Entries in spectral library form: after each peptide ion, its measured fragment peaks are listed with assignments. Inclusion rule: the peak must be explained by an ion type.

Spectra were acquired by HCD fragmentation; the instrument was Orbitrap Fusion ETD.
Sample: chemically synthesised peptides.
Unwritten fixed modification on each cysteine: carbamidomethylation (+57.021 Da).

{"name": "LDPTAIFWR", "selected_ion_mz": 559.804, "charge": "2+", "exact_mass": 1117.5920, "ms2": [[120.080, 12, "imm. F"], [157.133, 15, "AI-CO internal"], [171.113, 13, "PT-CO internal"], [175.119, 8, "y(1)+"], [181.096, 3, "PT-H2O internal"], [185.128, 10, "AI internal"], [199.108, 13, "PT internal"], [201.123, 18, "a(2)+"], [229.117, 15, "b(2)+"], [252.133, 6, "PTA-H2O internal"], [270.144, 5, "PTA internal"], [361.197, 5, "y(2)+"], [383.226, 2, "PTAI internal"], [436.742, 4, "y(7)-H2O++"], [445.747, 100, "y(7)++"], [508.265, 22, "y(3)+"], [621.351, 22, "y(4)+"], [692.387, 47, "y(5)+"], [793.435, 42, "y(6)+"], [872.479, 2, "y(7)-H2O+"], [890.485, 46, "y(7)+"], [1005.517, 8, "y(8)+"]]}
P(correct): 99%

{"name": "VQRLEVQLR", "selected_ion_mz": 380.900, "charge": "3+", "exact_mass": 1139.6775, "ms2": [[101.071, 3, "imm. Q"], [102.054, 3, "imm. E"], [158.092, 4, "y(1)-NH3+"], [175.119, 17, "y(1)+"], [211.107, 2, "b(2)-NH3+"], [228.135, 2, "b(2)+"], [249.161, 2, "b(4)++"], [271.176, 3, "y(2)-NH3+"], [285.166, 3, "QR internal"], [288.203, 11, "y(2)+"], [313.687, 3, "b(5)++"], [384.237, 5, "b(3)+"], [398.250, 3, "y(3)-H2O+"], [399.235, 7, "y(3)-NH3+"], [416.262, 19, "y(3)+"], [448.773, 5, "y(7)-NH3++"], [457.288, 19, "y(7)++"], [512.305, 19, "y(8)-H2O++"], [512.800, 43, "y(8)-NH3++"], [515.330, 16, "y(4)+"], [516.327, 3, "y(4)+ isotope"], [521.311, 100, "y(8)++"], [527.295, 9, "QRLE internal"], [598.370, 5, "a(5)+"], [626.361, 22, "b(5)+"], [644.372, 7, "y(5)+"], [757.462, 7, "y(6)+"], [758.453, 2, "y(6)+ isotope"]]}
P(correct): 99%

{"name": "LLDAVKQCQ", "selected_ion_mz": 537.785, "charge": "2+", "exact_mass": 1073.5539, "ms2": [[133.043, 7, "imm. C(cam)"], [147.076, 24, "y(1)+"], [199.180, 97, "a(2)+"], [227.175, 29, "b(2)+"], [300.155, 8, "LDA internal"], [342.204, 23, "b(3)+"], [435.163, 7, "y(3)+"], [563.259, 42, "y(4)+"], [662.329, 32, "y(5)+"], [733.359, 23, "y(6)+"], [848.392, 100, "y(7)+"]]}
P(correct): 99%

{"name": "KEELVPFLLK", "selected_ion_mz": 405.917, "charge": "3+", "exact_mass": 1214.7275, "ms2": [[102.055, 5, "imm. E"], [120.081, 13, "imm. F"], [129.102, 26, "y(1)-H2O+"], [130.086, 11, "y(1)-NH3+"], [147.113, 25, "y(1)+"], [199.180, 5, "LL-CO internal"], [217.133, 30, "PF-CO internal"], [227.175, 2, "LL internal"], [230.150, 2, "a(2)+"], [233.165, 4, "FL-CO internal"], [240.134, 19, "b(2)-H2O+"], [241.116, 3, "b(2)-NH3+"], [242.186, 5, "y(2)-H2O+"], [245.128, 70, "PF internal"], [258.144, 27, "b(2)+"], [259.091, 6, "EE internal"], [260.197, 27, "y(2)+"], [261.159, 11, "FL internal"], [309.204, 71, "y(5)++"], [354.166, 2, "EEL-H2O internal"], [358.212, 75, "PFL internal"], [369.174, 12, "b(3)-H2O+"], [372.175, 13, "EEL internal"], [373.280, 26, "y(3)+"], [387.186, 20, "b(3)+"], [471.296, 16, "PFLL internal"], [472.277, 20, "a(4)+"], [482.260, 23, "b(4)-H2O+"], [483.255, 7, "b(4)-H2O+ isotope"], [500.271, 100, "b(4)+"], [520.349, 36, "y(4)+"], [571.342, 10, "a(5)+"], [581.327, 2, "b(5)-H2O+"], [599.333, 19, "b(5)+"], [617.401, 100, "y(5)+"]]}
P(correct): 99%

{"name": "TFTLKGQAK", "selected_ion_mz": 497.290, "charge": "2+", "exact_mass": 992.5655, "ms2": [[120.080, 8, "imm. F"], [129.102, 20, "y(1)-H2O+"], [130.086, 9, "y(1)-NH3+"], [147.113, 20, "y(1)+"], [187.143, 3, "TL-CO internal"], [215.140, 2, "TL internal"], [218.149, 7, "y(2)+"], [221.128, 100, "a(2)+"], [249.123, 29, "b(2)+"], [332.160, 11, "b(3)-H2O+"], [350.170, 14, "b(3)+"], [364.226, 3, "y(7)-H2O++"], [373.231, 34, "y(7)++"], [385.220, 3, "y(4)-H2O+"], [403.229, 28, "y(4)+"], [437.759, 6, "y(8)-H2O++"], [446.765, 22, "y(8)++"], [488.286, 35, "precursor-H2O++"], [514.293, 2, "y(5)-NH3+"], [531.326, 27, "y(5)+"], [644.409, 26, "y(6)+"], [727.439, 5, "y(7)-H2O+"], [745.455, 83, "y(7)+"], [892.515, 3, "y(8)+"]]}
P(correct): 99%